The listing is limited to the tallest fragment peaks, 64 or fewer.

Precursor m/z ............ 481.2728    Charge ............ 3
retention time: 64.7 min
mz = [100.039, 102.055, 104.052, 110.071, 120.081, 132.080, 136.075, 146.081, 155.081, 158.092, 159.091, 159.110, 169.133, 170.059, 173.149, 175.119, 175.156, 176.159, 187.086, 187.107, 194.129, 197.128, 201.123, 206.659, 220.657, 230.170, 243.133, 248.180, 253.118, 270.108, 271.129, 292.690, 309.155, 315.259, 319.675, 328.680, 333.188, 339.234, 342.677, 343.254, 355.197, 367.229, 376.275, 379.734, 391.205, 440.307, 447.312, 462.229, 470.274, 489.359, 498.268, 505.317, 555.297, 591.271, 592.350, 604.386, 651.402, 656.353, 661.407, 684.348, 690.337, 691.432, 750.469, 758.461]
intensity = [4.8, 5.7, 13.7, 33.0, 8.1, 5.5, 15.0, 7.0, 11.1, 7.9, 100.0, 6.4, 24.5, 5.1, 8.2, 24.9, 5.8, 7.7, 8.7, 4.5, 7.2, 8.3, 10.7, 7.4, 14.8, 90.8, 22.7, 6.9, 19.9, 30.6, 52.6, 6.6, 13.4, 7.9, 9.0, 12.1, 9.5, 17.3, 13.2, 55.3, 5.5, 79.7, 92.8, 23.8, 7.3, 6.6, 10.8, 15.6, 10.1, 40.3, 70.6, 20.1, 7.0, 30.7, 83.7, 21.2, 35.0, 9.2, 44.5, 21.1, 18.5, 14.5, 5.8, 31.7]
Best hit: [TMT6plex]-HMWPGDIK[TMT6plex] - 0.99
PTMs: a TMT 6/10/11-plex tag on the N-terminus and a TMT 6/10/11-plex tag on K8
Formula: C61[13C]8H106N14[15N]2O15S
Precursor error: +0.9 ppm
Explained intensity: 53%
Bonds covered: 7 of 7
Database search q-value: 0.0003
Residues the ladder does not order: none
Peaks accounted for:
ion	m/z
y1 +K[TMT6plex]	376.275
y2 +I	489.359
y3 +D	604.386
y4 +G	661.407
y5 +P	758.461
y5(2+)	379.734
b1 +[TMT6plex]-H	367.229
b2 +M	498.268
b3 +W	684.348
b3(2+)	342.677
b4(2+) +P	391.205
a1	339.234
a2	470.274
a3	656.353
internal PG	155.081
internal PGD	270.108
M immonium	104.052
H immonium	110.071
W immonium	159.091
tag ion	230.170
Probably mixed in: [TMT6plex]-LPPNVVEESAR, 3+, precursor 480.61. Ions: y1 175.119, y3 333.188, b2 440.307, y4 462.229, y5 591.271, b4 651.402, y6 690.337, b5 750.469

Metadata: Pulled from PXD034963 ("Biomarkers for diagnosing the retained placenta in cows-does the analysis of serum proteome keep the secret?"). The sample originates from Bos taurus. Sample details: material: serum; time: 12-24 h after calving; mixed groups: retained placenta and physiologic puerperium samples plus pooled internal standard. The peptides result from digestion with trypsin. Instrument for these spectra: Q Exactive.